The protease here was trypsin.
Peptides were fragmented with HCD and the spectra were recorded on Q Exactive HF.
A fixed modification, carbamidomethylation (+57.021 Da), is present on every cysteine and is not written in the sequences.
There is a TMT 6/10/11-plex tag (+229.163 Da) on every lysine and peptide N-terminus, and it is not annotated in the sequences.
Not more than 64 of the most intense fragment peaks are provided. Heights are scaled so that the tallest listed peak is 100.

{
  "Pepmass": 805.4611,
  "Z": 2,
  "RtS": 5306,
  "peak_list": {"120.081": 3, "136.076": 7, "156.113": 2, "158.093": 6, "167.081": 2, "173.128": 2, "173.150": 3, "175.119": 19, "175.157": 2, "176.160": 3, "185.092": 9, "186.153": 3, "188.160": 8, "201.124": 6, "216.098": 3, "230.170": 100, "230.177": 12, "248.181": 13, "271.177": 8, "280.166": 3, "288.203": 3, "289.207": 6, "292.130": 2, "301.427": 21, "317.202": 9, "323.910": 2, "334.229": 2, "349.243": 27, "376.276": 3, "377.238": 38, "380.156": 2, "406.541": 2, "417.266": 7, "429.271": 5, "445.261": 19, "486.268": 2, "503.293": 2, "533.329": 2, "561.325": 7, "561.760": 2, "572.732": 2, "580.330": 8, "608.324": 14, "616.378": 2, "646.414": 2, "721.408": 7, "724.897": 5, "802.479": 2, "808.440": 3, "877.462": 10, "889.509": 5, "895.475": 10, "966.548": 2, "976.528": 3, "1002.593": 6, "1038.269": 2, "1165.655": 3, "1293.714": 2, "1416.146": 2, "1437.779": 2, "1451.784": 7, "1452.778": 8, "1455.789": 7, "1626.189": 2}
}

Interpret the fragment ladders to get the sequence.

The precursor has m/z 805.4611 and charge 2+, which gives a neutral mass of 1608.908 Da.

y ladder from the C-terminus, baseline water + proton = 19.018:
y1 175.119: +156.101 = R
y2 288.203: +113.084 = L/I
y4 503.293: +215.090 = possibly N + T, or Q + S (order not shown)
y5 616.378: +113.085 = L/I
y7 802.479: +186.101 = possibly S + V (order not shown)
y8 889.509: +87.030 = S
y9 1002.593: +113.084 = L/I
y10 1165.655: +163.062 = Y
y11 1293.714: +128.059 = Q
From the end of the y ladder to the whole peptide (MH+): 316.20 = S with the terminal +229.16

Start at 1.007 (a proton) and follow the b series from the N-terminus:
b1 317.202: +316.195 = S with the terminal +229.16
b2 445.261: +128.059 = Q
b3 608.324: +163.063 = Y
b4 721.408: +113.084 = L/I
b5 808.440: +87.032 = S
b6 895.475: +87.035 = S

Joining the ladders at b 895.475 and y 616.378: 99.07 = V

Combined: SQYLSSVL<215.090>LR. These steps give only the mass of each gap. Mass does not tell L from I, so L stands for either.

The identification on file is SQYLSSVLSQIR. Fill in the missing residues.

SQ weighs 215.091, for the gap of 215.090.
The whole peptide comes to 1608.904 Da, against 1608.908 measured.

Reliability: very high
Peak labels: [(136.076, "imm Y"), (158.093, "y1-NH3"), (175.119, "y1"), (230.170, "intact tag"), (271.177, "y2-NH3"), (288.203, "y2"), (289.207, "a1"), (317.202, "b1"), (417.266, "a2"), (445.261, "b2"), (486.268, "y4-NH3"), (503.293, "y4"), (580.330, "a3"), (608.324, "b3"), (616.378, "y5"), (721.408, "b4"), (802.479, "y7"), (808.440, "b5"), (877.462, "b6-H2O"), (889.509, "y8"), (895.475, "b6"), (976.528, "b7-H2O"), (1002.593, "y9"), (1165.655, "y10"), (1293.714, "y11")]